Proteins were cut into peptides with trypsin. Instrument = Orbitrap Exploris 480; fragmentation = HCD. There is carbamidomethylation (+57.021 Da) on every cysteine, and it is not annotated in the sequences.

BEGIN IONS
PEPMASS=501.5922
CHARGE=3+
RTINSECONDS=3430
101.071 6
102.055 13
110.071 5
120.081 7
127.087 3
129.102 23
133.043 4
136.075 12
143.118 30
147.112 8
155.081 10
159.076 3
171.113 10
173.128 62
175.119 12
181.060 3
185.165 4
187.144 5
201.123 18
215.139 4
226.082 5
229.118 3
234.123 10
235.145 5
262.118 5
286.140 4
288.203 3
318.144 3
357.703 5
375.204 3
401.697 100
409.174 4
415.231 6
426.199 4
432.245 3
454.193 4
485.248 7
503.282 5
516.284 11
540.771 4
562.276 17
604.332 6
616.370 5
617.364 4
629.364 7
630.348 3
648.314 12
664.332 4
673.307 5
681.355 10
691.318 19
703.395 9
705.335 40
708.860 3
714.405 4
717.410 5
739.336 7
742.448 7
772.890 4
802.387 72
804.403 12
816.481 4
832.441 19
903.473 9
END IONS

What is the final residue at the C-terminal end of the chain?
It is arginine (R).

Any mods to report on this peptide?
Negative.

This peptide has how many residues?
12 residues long.

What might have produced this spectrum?
1) ENDIKVIECNLR - very strong

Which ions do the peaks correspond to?
102.06 a1
133.04 C(cam) immonium
175.12 y1
226.08 b2-H2O
288.20 y2
454.19 b4-H2O
516.28 y8 2+
562.28 y4
630.35 y10 2+
673.31 y5-H2O
681.36 b6-H2O
691.32 y5
804.40 y6
903.47 y7
Further peaks fit a co-eluting peptide: TVPGYFYR (2+, m/z 501.76): b2 201.12, y3 485.25, y4 648.31, y5 705.34, y6 802.39